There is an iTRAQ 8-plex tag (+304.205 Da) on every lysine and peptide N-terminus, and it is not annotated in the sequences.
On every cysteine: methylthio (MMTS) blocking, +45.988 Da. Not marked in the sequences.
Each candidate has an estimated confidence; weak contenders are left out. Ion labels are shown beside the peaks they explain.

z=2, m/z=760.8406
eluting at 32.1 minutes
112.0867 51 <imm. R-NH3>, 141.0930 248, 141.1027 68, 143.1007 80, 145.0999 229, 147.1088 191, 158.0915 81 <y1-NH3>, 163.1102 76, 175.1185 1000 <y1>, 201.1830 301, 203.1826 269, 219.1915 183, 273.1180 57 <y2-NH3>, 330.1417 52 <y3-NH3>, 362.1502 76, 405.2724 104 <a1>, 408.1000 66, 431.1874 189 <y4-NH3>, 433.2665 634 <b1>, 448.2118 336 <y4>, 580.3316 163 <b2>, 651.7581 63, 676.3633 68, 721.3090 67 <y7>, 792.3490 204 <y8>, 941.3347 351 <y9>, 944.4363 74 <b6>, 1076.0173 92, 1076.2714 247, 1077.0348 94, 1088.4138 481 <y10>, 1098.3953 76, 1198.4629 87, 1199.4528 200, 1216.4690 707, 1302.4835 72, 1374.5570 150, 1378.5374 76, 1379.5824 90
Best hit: QFCAGSETGDR
Match confidence: 0.99
Modifications: only the fixed ones | Monoisotopic mass: 1519.6702 Da | Bonds covered: 7 of 10 | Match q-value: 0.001 | From protein: Cytohesin-3 (Cyth3, A0A0V1FR09) | Position in protein: 212-222

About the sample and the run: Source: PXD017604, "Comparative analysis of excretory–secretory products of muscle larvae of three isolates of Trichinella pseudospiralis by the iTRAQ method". Organism of origin: Trichinella pseudospiralis. Sample details: material: excretory-secretory products of muscle larvae; time: muscle larva stage; isolates mixed: USA, Australia, Russia (2 channels each). The proteins underwent trypsin digestion. Analysis was carried out on Q Exactive.